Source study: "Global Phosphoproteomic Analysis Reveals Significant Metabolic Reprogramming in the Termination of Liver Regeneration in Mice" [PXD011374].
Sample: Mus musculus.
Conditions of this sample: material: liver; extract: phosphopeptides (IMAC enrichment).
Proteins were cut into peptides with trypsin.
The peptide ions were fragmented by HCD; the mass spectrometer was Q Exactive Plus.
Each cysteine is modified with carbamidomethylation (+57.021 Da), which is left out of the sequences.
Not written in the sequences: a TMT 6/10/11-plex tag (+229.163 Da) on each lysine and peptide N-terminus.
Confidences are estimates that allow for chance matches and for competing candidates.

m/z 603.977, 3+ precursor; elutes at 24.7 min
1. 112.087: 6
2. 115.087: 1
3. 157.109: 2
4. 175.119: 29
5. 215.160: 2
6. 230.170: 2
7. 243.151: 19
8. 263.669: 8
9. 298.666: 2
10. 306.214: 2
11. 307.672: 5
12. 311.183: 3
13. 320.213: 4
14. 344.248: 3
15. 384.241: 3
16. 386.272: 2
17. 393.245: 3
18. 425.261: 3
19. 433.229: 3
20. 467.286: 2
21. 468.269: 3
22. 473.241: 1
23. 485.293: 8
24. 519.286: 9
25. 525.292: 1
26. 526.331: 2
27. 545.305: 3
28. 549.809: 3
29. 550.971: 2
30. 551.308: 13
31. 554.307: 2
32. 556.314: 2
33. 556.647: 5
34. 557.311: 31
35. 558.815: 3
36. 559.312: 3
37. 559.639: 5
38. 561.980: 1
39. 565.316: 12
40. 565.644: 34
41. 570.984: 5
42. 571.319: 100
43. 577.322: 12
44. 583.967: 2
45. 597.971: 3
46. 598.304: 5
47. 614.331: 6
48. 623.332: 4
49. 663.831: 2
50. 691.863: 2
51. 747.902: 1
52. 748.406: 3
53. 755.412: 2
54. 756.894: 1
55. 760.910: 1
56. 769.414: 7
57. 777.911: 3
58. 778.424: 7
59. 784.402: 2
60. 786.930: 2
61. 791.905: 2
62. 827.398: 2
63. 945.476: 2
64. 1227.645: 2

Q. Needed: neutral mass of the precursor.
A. (m/z − 1.00728) × 3 = 1808.909 Da.

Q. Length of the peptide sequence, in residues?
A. Residue count: 13.

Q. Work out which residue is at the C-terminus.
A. R (arginine).

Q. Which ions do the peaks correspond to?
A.
| m/z | ion |
|---|---|
| 175.119 | y1+ |
| 485.293 | y4+ |
| 243.151 | y4++ |
| 307.672 | y5++ |
| 945.476 | y8+ |
| 473.241 | y8++ |
| 386.272 | b1+ |
| 433.229 | b5++ |
| 157.109 | y1-H2O+ |
| 467.286 | y4-H2O+ |
| 468.269 | y4-NH3+ |
| 298.666 | y5-H2O++ |
| 827.398 | y7-NH3+ |
| 526.331 | b3-H3PO4+ |
| 263.669 | b3-H3PO4++ |
| 320.213 | b4-H3PO4++ |
| 384.241 | b5-H3PO4++ |
| 549.809 | b8-H3PO4++ |
| 1227.645 | b9-H3PO4+ |
| 769.414 | b12-H3PO4++ |
| 571.319 | parent-H3PO4+++ |
| 597.971 | parent-H2O+++ |
| 598.304 | parent-NH3+++ |
| 311.183 | int(PGR) |
| 112.087 | imm. R-NH3 |
| 230.170 | whole tag |

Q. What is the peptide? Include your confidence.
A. RAS[Phospho]LQTTEEPGRR
Conf.: secure

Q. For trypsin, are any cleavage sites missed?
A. 2 skipped, after R1 and R12.

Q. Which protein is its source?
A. Melanocortin-2 receptor accessory protein (Mrap, Q9D159), residues 92 to 104.